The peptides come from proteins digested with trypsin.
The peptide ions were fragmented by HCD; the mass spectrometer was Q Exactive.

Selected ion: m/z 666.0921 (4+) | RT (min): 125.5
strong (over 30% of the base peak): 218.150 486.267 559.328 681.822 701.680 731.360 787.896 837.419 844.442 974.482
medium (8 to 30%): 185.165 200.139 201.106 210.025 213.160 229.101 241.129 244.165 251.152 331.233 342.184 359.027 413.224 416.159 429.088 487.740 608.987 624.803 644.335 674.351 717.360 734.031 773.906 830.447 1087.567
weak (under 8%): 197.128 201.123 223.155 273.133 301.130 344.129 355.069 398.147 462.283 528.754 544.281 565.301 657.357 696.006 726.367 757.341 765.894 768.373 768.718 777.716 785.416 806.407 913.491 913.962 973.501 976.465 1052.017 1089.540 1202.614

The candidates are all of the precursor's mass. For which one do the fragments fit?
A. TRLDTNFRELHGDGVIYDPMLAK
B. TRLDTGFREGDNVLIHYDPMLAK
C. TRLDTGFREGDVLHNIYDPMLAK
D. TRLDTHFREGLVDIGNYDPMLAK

Answer: B

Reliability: 99%
Fragment assignments: 559.328 y5; 837.419 y7; 218.150 y2; 486.267 b4; 787.896 b14 2+; 701.680 b18 3+; 974.482 y8; 844.442 b15 2+; 681.822 b12 2+; 731.360 b13 2+; 487.740 y8 2+; 416.159 int HYD; 624.803 b11 2+; 1087.567 y9; 331.233 y3; 229.101 int PM; 674.351 y6; 342.184 int PML; 608.987 b16 3+; 213.160 int VL; 201.106 int PM-CO; 200.139 y2-H2O; 734.031 b19 3+; 413.224 int PMLA; 241.129 b2-NH3; 644.335 b6; 251.152 int IH; 185.165 int VL-CO; 544.281 y9 2+; 1052.017 b18 2+; 777.716 b20 3+; 301.130 int HY; 273.133 int HY-CO; 1202.614 y21 2+; 223.155 int IH-CO; 201.123 y2-NH3; 462.283 y4; 344.129 int DPM